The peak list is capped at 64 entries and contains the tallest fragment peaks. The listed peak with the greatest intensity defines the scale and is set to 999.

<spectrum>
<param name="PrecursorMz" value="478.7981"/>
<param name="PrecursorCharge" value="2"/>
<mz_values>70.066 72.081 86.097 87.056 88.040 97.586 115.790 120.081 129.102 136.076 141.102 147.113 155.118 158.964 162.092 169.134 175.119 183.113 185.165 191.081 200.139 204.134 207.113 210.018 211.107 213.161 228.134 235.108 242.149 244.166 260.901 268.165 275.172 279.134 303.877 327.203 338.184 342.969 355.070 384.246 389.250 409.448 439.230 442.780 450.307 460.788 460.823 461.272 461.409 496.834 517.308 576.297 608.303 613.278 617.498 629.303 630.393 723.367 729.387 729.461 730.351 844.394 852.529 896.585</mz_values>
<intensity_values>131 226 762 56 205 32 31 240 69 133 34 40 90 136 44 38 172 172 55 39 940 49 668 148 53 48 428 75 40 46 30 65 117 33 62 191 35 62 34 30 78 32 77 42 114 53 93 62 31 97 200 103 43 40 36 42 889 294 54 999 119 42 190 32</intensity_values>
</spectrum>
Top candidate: NLVLQLTR
P(correct): 0.99
Lower-ranked matches: none
Modified residues: none
Calculated mass: 955.5815 Da
Explained intensity: 53%
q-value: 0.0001
Protein's organism: Nitrososphaera viennensis
Order taken from the database: N1-L2, L6-T7
Assignments: Imm-V = 72.081; Imm-L/I = 86.097; a1 = 87.056; y1 = 175.119; int. LV-CO = 185.165; a2 = 200.139; b2-NH3 = 211.107; int. LV = 213.161; b2 = 228.134; int. LQ = 242.149; b3 = 327.203; y3 = 389.250; y4 = 517.308; y5 = 630.393; y6 = 729.461

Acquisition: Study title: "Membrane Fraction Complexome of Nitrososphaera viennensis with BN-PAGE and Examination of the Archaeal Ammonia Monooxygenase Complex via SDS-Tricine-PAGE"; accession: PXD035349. The sample is from Nitrososphaera viennensis EN76. Membrane fractions were isolated by ultracentrifugation, solubilised with DDM and separated by 3-12% BN-PAGE or 15% SDS-Tricine-PAGE. Gel bands were reduced, alkylated and digested with trypsin, chymotrypsin or GluC, then desalted on C18 StageTips. Analysis by nanoLC-MS/MS on a Q Exactive HF-X with HCD. Conditions of this sample: strain: EN76; material: membrane fraction; medium: freshwater medium with ammonium chloride and pyruvate; setting: continuous bioreactor culture; extract: n-dodecyl-beta-D-maltoside solubilised membrane proteins, gel bands. Digestion: trypsin. The software merged each recognised isotope cluster into one peak at charge 1.